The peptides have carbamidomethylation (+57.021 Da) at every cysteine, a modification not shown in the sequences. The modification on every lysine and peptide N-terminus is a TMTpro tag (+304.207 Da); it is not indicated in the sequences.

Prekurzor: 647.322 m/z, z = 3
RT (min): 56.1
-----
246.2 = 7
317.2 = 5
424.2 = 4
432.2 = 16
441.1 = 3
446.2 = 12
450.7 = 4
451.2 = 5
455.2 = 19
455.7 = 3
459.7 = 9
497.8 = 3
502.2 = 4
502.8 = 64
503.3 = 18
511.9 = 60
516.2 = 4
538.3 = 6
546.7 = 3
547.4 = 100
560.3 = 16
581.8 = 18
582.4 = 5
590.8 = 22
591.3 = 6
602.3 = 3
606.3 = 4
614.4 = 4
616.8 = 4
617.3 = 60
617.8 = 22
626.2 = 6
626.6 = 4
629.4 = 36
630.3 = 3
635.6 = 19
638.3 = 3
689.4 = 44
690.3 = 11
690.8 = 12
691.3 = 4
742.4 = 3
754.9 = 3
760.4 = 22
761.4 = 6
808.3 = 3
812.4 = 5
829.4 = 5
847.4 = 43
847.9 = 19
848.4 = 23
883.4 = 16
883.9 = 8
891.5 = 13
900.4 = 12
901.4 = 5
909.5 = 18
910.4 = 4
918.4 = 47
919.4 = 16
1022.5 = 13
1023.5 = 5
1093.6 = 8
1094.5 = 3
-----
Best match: TEASDTIASAEQDAAR, probability 99%
Modifications: only the fixed ones | Formula: C72[13C]7H131N21[15N]2O33 | Explained intensity: 71% | Cleavages seen: 12 of 15 | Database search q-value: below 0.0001 | Source protein: Putative M protein (KY5_5515c, A0A291QGF4) | Location: 857-872 | Organism: Streptomyces formicae | Residues the ladder does not order: T1-A3, S4-D5
Labelled peaks: 547.4: b8++; 511.9: b7++; 617.3: b10-H2O++; 918.4: y9; 689.4: y6; 847.4: y8; 590.8: b9++; 760.4: y7; 847.9: b14++; 455.2: b6++; 581.8: b9-H2O++; 909.5: b6; 560.3: y5; 919.4: y9 M+1; 883.4: b15++; 432.2: y4; 1022.5: b7; 891.5: b6-H2O; 690.8: b11++; 900.4: y9-H2O; 690.3: y6 M+1; 459.7: y9++; 1093.6: b8; 246.2: y2; 538.3: b8-H2O++; 761.4: y7 M+1; 812.4: b13++; 317.2: y3; 829.4: y8-H2O; 1023.5: b7 M+1; 910.4: b6 M+1; 606.3: b3; 424.2: y8++; 516.2: y10++; 1094.5: b8 M+1; 754.9: b12++; 742.4: y7-H2O; 808.3: b5

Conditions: The sample was sourced from Streptomyces formicae. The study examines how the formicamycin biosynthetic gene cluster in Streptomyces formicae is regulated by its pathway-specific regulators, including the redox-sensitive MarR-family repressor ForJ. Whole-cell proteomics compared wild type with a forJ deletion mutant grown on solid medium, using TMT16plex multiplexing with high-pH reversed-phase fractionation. The sample: material: whole-cell biomass; medium: SFM agar; time: 5 days growth. Protease for the digest: trypsin. Acquired on Orbitrap Eclipse with CID. Fragment masses are of low resolution, good to about 0.5 m/z.